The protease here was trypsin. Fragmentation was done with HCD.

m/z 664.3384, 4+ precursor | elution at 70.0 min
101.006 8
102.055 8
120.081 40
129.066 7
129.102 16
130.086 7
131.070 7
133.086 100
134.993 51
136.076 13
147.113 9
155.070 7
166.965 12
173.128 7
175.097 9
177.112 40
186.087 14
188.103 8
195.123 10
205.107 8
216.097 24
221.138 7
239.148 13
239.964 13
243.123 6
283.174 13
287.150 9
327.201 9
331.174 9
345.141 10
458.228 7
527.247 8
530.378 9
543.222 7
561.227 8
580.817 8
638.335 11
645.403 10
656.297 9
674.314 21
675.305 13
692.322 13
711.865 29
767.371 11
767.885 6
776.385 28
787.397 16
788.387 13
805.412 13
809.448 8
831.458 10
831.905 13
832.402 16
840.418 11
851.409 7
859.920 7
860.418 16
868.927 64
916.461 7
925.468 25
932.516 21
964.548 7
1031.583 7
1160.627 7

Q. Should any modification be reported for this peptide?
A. No.

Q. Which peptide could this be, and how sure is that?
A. NTEISFILGQEFDEVTADDRKVK [confident, 99%]

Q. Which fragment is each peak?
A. 102.055 [immonium E], 120.081 [immonium F], 129.102 [y1-18], 130.086 [y1-17], 147.113 [y1], 186.087 [internal GQ], 188.103 [a2], 216.097 [b2], 345.141 [b3], 458.228 [b4], 527.247 [b5-18], 530.378 [y4], 580.817 [y10^2], 638.335 [y11^2], 645.403 [y5], 674.314 [b6-18], 675.305 [b6-17], 692.322 [b6], 711.865 [y12^2], 767.371 [y13-18^2], 776.385 [y13^2], 787.397 [b7-18], 788.387 [b7-17], 805.412 [b7], 831.458 [y7], 831.905 [y14-17^2], 832.402 [y14-17^2 M+1], 840.418 [y14^2], 859.920 [y15-18^2], 860.418 [y15-17^2], 868.927 [y15^2], 916.461 [y16-18^2], 925.468 [y16^2], 932.516 [y8], 1031.583 [y9], 1160.627 [y10]

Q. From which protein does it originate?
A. Fatty acid-binding protein, adipocyte (FABP4, P15090), residues 60 to 82.